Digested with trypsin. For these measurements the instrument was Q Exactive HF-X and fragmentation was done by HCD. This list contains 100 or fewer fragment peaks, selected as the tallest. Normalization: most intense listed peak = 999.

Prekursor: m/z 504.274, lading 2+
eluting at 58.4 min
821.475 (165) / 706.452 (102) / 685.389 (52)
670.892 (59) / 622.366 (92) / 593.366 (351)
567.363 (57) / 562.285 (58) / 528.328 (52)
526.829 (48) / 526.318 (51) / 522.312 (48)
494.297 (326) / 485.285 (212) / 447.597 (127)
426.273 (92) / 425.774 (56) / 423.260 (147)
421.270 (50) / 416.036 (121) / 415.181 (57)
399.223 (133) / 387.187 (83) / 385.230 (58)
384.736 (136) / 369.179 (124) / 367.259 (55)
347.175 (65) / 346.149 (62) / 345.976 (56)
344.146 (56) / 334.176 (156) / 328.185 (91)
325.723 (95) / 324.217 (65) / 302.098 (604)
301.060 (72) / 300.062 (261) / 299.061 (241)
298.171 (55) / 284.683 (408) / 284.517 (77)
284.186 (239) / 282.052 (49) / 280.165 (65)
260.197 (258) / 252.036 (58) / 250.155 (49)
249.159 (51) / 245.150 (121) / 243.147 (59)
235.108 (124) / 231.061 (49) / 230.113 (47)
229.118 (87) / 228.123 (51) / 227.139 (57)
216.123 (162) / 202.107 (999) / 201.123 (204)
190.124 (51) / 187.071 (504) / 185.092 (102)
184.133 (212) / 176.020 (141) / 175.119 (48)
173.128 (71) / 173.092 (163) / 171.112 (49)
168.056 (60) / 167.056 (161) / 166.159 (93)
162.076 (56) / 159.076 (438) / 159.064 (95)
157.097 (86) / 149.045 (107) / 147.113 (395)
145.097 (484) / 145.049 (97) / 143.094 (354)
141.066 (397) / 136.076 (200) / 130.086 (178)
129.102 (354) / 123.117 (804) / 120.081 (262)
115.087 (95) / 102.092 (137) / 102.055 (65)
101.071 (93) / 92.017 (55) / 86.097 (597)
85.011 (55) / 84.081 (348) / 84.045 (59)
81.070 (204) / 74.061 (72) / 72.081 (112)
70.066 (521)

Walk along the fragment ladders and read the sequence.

Precursor m/z 504.274 at 2+ works out to 1006.533 Da neutral mass.

y series, C-terminal end first, starting from the mass of water plus a proton (19.018):
y1 147.113: +128.095 = K
y2 260.197: +113.084 = L/I
y3 423.260: +163.063 = Y
y4 494.297: +71.037 = A
y5 593.366: +99.069 = V
y6 706.452: +113.086 = L/I
y7 821.475: +115.023 = D
Mass difference, last y ion to MH+: 186.07 = possibly W, or A + D, or E + G

Series: b; read from: N-terminus; start: a proton (1.007):
b? 187.071: +186.064 = possibly W, or A + D, or E + G
b? 302.098: +115.027 = D
b? 415.181: +113.083 = L/I

Sequence with mass gaps: <186.064>DLVAYLK. Mass does not tell L from I, so L stands for either.

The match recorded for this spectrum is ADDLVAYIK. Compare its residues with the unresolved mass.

Gap 186.064 -> AD (186.064)
Calculated mass 1006.534 Da; observed 1006.533 Da.

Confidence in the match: 99%
Fragment ions:
147.113,y1
260.197,y2
423.260,y3
494.297,y4
593.366,y5
706.452,y6
821.475,y7
187.071,b2
302.098,b3
415.181,b4
129.102,y1-18
130.086,y1-17
159.076,a2
387.187,a4
328.185,DLV internal
334.176,VAY internal
344.146,DDL internal
399.223,DLVA internal
72.081,imm(V)
84.081,imm(K-17)
86.097,imm(L/I)
136.076,imm(Y)